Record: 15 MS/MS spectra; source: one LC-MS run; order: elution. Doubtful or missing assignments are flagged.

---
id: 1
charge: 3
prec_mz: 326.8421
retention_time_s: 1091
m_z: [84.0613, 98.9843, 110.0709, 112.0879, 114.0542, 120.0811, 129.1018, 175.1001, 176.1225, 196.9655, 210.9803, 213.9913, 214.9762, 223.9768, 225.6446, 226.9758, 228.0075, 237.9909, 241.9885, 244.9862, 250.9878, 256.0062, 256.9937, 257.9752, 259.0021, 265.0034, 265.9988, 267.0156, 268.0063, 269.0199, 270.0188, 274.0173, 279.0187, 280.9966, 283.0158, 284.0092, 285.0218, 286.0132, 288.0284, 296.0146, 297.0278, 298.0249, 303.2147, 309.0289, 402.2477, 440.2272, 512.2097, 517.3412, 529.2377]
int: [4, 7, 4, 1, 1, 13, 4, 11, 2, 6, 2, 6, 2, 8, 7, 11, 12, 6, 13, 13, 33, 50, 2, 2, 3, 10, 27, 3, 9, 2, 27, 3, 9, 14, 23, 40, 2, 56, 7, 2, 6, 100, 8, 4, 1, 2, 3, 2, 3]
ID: QREDFKR - fair
Assigned peaks: 303.21 is y2, 225.64 is y3^2+, 529.24 is b4, 512.21 is b4-17, 112.09 is imm(R-17), 120.08 is imm(F)

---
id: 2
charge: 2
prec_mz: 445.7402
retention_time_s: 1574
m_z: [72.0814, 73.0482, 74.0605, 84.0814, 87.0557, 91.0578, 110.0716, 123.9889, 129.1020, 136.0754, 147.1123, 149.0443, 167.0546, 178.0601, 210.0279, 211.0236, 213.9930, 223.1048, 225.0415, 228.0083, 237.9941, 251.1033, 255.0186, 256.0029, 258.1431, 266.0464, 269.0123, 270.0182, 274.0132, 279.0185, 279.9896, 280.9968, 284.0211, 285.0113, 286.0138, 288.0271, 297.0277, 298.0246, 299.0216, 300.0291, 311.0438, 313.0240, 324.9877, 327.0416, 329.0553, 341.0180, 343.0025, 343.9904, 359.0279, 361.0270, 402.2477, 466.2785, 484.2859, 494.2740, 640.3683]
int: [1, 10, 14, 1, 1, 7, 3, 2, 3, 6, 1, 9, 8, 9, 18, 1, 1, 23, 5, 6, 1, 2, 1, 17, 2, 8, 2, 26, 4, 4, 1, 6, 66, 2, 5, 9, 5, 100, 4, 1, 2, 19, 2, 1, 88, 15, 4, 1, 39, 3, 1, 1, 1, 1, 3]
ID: SYGVTVHK - good
Assigned peaks: 147.11 is y1, 484.29 is y4, 640.37 is y6, 251.10 is b2, 129.10 is y1-18, 466.28 is y4-18, 223.10 is a2, 72.08 is imm(V), 74.06 is imm(T), 84.08 is imm(K-17), 110.07 is imm(H), 136.08 is imm(Y)

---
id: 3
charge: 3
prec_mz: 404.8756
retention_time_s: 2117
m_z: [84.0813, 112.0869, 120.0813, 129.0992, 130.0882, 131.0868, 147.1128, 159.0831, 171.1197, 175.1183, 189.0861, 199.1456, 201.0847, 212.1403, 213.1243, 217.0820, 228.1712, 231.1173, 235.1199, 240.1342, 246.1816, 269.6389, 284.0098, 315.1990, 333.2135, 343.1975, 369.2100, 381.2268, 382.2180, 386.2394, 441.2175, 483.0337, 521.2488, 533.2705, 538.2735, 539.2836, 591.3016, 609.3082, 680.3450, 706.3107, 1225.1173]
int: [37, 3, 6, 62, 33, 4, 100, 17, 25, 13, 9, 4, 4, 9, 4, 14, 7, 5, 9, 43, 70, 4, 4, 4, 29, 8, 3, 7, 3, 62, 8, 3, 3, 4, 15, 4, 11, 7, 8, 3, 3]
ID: no reliable match

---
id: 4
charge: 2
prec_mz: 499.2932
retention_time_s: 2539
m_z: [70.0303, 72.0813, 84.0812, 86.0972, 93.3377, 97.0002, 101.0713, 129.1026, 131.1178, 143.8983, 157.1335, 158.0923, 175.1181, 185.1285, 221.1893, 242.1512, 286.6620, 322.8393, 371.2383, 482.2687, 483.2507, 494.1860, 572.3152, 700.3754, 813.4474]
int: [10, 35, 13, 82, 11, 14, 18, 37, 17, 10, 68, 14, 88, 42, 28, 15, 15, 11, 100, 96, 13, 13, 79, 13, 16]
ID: AIIQPGGSVR - good
Assigned peaks: 175.12 is y1, 572.32 is y6, 286.66 is y6^2+, 700.38 is y7, 813.45 is y8, 185.13 is b2, 158.09 is y1-17, 157.13 is a2, 242.15 is internal IQ, 72.08 is imm(V), 86.10 is imm(L/I), 101.07 is imm(Q)

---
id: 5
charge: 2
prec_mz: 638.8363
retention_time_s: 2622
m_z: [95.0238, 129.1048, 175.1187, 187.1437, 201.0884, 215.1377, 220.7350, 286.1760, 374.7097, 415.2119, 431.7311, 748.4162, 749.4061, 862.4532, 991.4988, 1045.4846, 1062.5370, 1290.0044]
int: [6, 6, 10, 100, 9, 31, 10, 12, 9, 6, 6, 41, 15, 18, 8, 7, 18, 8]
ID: TIAENPANYKR - firm
Assigned peaks: 175.12 is y1, 748.42 is y6, 374.71 is y6^2+, 862.45 is y7, 431.73 is y7^2+, 991.50 is y8, 1062.54 is y9, 215.14 is b2, 286.18 is b3, 415.21 is b4, 187.14 is a2, 201.09 is internal AE

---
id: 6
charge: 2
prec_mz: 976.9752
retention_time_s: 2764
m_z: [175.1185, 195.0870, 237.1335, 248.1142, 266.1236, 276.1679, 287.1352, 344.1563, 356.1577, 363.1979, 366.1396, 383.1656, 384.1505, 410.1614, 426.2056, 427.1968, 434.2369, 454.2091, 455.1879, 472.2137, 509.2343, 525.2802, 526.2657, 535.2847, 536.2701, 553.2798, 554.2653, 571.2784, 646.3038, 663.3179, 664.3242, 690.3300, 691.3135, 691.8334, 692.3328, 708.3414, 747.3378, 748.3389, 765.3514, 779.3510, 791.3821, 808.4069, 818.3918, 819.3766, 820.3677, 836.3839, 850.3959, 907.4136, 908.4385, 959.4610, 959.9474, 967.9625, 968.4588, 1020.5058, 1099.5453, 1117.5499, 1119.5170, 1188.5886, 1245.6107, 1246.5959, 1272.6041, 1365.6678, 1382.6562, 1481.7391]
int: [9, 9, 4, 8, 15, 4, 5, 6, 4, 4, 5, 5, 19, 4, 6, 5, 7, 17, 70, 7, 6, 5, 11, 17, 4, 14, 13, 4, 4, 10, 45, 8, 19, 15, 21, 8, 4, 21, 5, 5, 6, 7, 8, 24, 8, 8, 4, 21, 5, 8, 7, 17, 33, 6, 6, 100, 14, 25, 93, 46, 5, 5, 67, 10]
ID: QGTNAVHGAPLGADETASTR - firm
Assigned peaks: 175.12 is y1, 276.17 is y2, 363.20 is y3, 434.24 is y4, 535.28 is y5, 664.32 is y6, 779.35 is y7, 850.40 is y8, 907.41 is y9, 1020.51 is y10, 1117.55 is y11, 1188.59 is y12, 1245.61 is y13, 1382.66 is y14, 691.83 is y14^2+, 1481.74 is y15, 287.14 is b3, 472.21 is b5, 571.28 is b6, 708.34 is b7, 765.35 is b8, 646.30 is y6-18, 1099.55 is y11-18, 383.17 is b4-18, 384.15 is b4-17, 454.21 is b5-18, 455.19 is b5-17, 553.28 is b6-18, 554.27 is b6-17, 690.33 is b7-18, 691.31 is b7-17, 748.34 is b8-17, 818.39 is b9-18, 819.38 is b9-17, 1272.60 is b14-17, 967.96 is precursor-18^2+, 968.46 is precursor-17^2+, 195.09 is internal HG, 237.13 is internal VH, 266.12 is internal HGA, 344.16 is internal GTNA, 692.33 is y14^2+ isotope

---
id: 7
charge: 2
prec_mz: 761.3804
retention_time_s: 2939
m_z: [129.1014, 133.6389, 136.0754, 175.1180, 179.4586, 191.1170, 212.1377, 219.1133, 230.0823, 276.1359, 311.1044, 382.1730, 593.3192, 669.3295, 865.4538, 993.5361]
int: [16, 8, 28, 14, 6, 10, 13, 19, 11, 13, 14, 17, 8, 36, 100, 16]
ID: AFYM(+15.99)KPVPGNPER - firm
Assigned peaks: 175.12 is y1, 669.33 is y6, 865.45 is y8, 993.54 is y9, 219.11 is b2, 382.17 is b3, 191.12 is a2, 276.14 is internal M(+15.99)K, 311.10 is internal YM(+15.99), 136.08 is imm(Y)

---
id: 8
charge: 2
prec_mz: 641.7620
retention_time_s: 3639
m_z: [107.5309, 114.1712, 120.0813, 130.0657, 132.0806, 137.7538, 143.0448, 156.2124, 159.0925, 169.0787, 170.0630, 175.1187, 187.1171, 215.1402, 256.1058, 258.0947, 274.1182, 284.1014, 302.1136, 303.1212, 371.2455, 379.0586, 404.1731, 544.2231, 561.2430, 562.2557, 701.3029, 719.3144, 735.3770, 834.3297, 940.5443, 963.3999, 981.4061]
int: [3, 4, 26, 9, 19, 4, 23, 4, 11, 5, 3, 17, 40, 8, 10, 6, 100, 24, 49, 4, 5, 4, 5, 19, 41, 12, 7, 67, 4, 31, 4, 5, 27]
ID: DWFDGTPC(+57.02)ER - firm
Assigned peaks: 175.12 is y1, 561.24 is y4, 719.31 is y6, 834.33 is y7, 981.41 is y8, 302.11 is b2, 544.22 is y4-17, 701.30 is y6-18, 963.40 is y8-18, 284.10 is b2-18, 274.12 is a2, 120.08 is imm(F), 159.09 is imm(W)

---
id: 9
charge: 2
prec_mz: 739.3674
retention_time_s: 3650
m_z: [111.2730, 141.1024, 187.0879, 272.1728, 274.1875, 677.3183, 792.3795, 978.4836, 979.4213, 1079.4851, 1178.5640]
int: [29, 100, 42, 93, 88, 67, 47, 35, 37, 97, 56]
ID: LWVTSVDSSNDVR - good
Assigned peaks: 274.19 is y2, 677.32 is y6, 1079.49 is y10, 1178.56 is y11, 272.17 is a2

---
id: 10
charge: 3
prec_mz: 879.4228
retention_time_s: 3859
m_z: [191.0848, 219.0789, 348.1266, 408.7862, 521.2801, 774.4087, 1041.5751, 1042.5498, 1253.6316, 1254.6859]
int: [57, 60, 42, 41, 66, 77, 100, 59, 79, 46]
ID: M(+15.99)AETTLKENGYEPDPAVHEIFTK - tentative
Assigned peaks: 774.41 is y6, 1041.58 is y9, 521.28 is y9^2+, 1253.63 is y11, 219.08 is b2, 348.13 is b3, 191.08 is a2

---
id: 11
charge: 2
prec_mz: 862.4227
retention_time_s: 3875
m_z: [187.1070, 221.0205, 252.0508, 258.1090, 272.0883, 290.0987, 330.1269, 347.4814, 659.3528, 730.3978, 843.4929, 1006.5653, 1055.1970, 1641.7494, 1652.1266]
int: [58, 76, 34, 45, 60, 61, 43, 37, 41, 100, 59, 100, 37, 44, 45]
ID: SSDVDDVYIAGEQVVK - good
Assigned peaks: 730.40 is y7, 843.49 is y8, 1006.57 is y9, 290.10 is b3, 272.09 is b3-18, 258.11 is internal EQ, 330.13 is internal DVD

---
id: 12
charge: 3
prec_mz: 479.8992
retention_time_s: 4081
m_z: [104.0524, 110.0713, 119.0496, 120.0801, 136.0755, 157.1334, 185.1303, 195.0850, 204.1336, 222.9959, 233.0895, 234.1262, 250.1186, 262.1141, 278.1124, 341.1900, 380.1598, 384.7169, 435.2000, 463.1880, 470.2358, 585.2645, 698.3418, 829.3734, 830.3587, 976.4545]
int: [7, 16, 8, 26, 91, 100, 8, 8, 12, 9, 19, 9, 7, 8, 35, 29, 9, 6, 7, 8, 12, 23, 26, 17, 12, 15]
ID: AIYNFMLDEHGK - firm
Assigned peaks: 204.13 is y2, 341.19 is y3, 470.24 is y4, 585.26 is y5, 698.34 is y6, 829.37 is y7, 976.45 is y8, 185.13 is b2, 157.13 is a2, 250.12 is internal YN-28, 278.11 is internal YN, 104.05 is imm(M), 110.07 is imm(H), 120.08 is imm(F), 136.08 is imm(Y)

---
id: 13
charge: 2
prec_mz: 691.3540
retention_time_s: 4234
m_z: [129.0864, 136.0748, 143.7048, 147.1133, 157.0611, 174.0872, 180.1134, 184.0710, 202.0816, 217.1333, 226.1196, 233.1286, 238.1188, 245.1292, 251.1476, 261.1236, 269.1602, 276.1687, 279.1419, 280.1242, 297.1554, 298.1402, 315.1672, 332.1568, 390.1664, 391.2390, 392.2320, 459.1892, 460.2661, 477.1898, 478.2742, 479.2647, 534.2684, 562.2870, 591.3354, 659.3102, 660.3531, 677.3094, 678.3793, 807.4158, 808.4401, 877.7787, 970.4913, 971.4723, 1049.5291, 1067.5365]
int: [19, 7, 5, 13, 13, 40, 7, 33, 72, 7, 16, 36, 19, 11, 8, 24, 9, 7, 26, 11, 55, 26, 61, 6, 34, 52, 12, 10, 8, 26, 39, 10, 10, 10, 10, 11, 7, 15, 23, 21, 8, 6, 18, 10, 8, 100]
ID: NSIPYESLSPFK - firm
Assigned peaks: 147.11 is y1, 391.24 is y3, 478.27 is y4, 678.38 is y6, 807.42 is y7, 970.49 is y8, 1067.54 is y9, 534.27 is y9^2+, 202.08 is b2, 315.17 is b3, 276.17 is y2-18, 1049.53 is y9-18, 184.07 is b2-18, 297.16 is b3-18, 298.14 is b3-17, 174.09 is a2, 217.13 is internal PF-28, 233.13 is internal PY-28, 245.13 is internal PF, 261.12 is internal PY, 390.17 is internal PYE, 677.31 is internal PYESLS, 136.07 is imm(Y)

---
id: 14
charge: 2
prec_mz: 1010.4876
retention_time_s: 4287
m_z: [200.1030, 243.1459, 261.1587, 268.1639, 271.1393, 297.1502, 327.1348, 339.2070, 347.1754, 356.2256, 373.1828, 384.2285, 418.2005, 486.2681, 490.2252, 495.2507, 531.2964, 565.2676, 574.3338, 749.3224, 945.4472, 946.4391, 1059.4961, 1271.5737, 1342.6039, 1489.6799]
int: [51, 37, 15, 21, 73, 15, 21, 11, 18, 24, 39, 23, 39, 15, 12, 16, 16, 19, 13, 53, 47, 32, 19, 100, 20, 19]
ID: AGAAIFFAPDNPVSEEEQK - firm
Assigned peaks: 749.32 is y6, 945.45 is y8, 1059.50 is y9, 1271.57 is y11, 1342.60 is y12, 1489.68 is y13, 946.44 is y17^2+, 200.10 is b3, 271.14 is b4, 384.23 is b5, 531.30 is b6, 243.15 is a4, 261.16 is internal IF

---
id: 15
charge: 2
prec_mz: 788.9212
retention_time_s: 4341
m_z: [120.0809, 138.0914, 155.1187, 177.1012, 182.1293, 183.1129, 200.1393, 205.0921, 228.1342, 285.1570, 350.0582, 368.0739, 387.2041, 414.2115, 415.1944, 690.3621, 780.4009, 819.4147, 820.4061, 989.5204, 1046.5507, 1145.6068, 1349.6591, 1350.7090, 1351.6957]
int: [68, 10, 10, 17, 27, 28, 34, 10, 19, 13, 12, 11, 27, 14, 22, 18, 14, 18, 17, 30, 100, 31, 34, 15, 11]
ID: QVGFVGGIESEVISR - good
Assigned peaks: 819.41 is y7, 989.52 is y9, 1046.55 is y10, 1145.61 is y11, 228.13 is b2, 285.16 is b3, 414.21 is b4-18, 415.19 is b4-17, 200.14 is a2, 780.40 is precursor-17^2+, 120.08 is imm(F)

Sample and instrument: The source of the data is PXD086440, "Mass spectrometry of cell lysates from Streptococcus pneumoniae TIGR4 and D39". Species listed for the study: Streptococcus pneumoniae TIGR4 and Streptococcus pneumoniae D39. The proteins were cleaved with trypsin. Which instrument? Q Exactive HF.